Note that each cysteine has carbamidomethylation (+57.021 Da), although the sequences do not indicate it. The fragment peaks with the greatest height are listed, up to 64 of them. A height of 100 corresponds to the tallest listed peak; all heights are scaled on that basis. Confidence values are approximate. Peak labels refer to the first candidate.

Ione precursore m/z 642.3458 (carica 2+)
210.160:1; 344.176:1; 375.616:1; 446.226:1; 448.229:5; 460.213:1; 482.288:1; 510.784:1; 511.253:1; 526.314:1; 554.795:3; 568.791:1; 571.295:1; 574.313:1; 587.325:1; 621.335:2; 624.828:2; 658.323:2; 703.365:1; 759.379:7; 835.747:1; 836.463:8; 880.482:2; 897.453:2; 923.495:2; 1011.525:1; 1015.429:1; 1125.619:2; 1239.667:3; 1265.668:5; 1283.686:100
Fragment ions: 448.229 is y3; 759.379 is y6; 1125.619 is y9; 836.463 is b8; 923.495 is b9; 344.176 is y2-NH3; 554.795 is y9-NH3²⁺; 1283.686 is parent
Peptide call: GTPLRPVDSWR 90%
Mods: none; Calculated mass: 1282.6782 Da; Backbone bonds with an ion: 4 of 10; Protein match: [F-actin]-monooxygenase MICAL2 (MICAL2, O94851); Location: 623-633; Neutral mass: 1282.677 Da; Order not fixed by the main ion series: G1-T2, P3-R5, P6-D8, W10-R11

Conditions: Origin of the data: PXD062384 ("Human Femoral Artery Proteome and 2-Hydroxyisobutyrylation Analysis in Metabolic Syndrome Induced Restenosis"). In terms of species, the sample is from Homo sapiens. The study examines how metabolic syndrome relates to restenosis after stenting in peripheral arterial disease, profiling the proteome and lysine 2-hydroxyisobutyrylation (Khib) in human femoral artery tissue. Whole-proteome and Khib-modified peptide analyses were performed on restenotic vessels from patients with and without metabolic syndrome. Cleaved with trypsin. Measurements were performed with timsTOF Pro as the instrument. Fragments with a clear isotope pattern were recalculated as singly charged ions.